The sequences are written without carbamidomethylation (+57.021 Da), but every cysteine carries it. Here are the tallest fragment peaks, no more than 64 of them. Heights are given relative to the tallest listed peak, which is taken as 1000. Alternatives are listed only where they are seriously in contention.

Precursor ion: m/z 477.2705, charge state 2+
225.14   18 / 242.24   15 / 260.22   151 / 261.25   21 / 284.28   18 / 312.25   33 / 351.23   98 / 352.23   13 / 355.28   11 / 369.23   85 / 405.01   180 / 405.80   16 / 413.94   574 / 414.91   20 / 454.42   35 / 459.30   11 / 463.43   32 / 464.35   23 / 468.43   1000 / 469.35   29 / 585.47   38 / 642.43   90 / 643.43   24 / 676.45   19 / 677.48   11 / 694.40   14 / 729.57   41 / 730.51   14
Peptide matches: {"(fo)-VPSGLPDLK": "90%"}
PTMs: formylation on the N-terminus; Elemental formula: C43H72N10O14; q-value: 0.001; Source protein: Biglycan (BGN, P21810); Species: Homo sapiens; Order not fixed by the main ion series: L5-D7, L8-K9
Matched peaks: 260.22 y2, 585.47 y5, 642.43 y6, 729.57 y7, 413.94 y8(2+), 312.25 b3, 369.23 b4, 694.40 b7, 405.01 y8-H2O(2+), 351.23 b4-H2O, 468.43 prec-H2O(2+), 352.23 b4-H2O iso1, 643.43 y6 iso1, 730.51 y7 iso1

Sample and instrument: The sample material stems from Homo sapiens. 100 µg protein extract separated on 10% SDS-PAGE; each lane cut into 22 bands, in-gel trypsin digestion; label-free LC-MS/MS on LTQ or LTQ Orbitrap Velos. Recorded for this sample: material: carotid atherosclerotic plaque tissue; clinical group: carotid atherosclerosis; method: SDS-PAGE in-gel tryptic digest, label-free LC-MS/MS; fraction: gel band 1. The peptides come from proteins digested with trypsin. Tandem mass spectra were obtained by CID. MS2 resolution: low (0.5 m/z tolerance).